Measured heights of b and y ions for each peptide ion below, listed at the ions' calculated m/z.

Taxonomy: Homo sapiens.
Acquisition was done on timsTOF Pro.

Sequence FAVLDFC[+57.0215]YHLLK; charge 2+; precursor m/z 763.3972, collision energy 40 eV
431.265 419 b(4)
510.340 999 y(4)
673.403 429 y(5)
693.361 341 b(6)
833.434 175 y(6)
980.502 185 y(7)
1095.529 278 y(8)
1208.613 385 y(9)
1266.598 336 b(10)

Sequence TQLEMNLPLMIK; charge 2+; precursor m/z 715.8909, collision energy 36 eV
472.240 999 b(4)
828.501 572 y(7)
830.408 572 b(7)
959.542 467 y(8)
1088.584 243 y(9)

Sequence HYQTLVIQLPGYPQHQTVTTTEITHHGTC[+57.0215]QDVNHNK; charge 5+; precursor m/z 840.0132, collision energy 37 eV
371.698 585 b(6)²⁺
428.240 321 b(7)²⁺
429.188 36 b(3)
492.269 195 b(8)²⁺
512.258 301 y(4)
530.236 328 b(4)
548.811 728 b(9)²⁺
611.326 360 y(5)
643.320 546 b(5)
726.353 294 y(6)
742.388 999 b(6)
854.411 218 y(7)
855.472 301 b(7)
895.405 314 y(15)²⁺
945.929 324 y(16)²⁺
983.531 159 b(8)
1046.977 390 y(18)²⁺
1096.511 341 y(19)²⁺
1096.615 142 b(9)
1115.490 248 y(9)
1172.511 232 y(10)
1309.570 93 y(11)

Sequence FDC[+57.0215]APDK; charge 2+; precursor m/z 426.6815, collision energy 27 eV
262.140 213 y(2)
359.193 349 y(3)
423.133 321 b(3)
430.230 999 y(4)
590.260 318 y(5)
705.287 387 y(6)

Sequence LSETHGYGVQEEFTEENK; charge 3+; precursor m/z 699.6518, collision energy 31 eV
261.156 951 y(2)
472.727 991 b(9)²⁺
519.241 660 y(4)
577.254 999 y(9)²⁺
620.289 653 y(5)
625.294 483 b(6)
665.799 774 b(12)²⁺
765.341 878 y(13)²⁺
767.357 596 y(6)
788.357 411 b(7)
845.379 886 b(8)
896.400 451 y(7)
918.900 774 b(16)²⁺
944.447 628 b(9)
1025.442 411 y(8)
1330.591 403 b(12)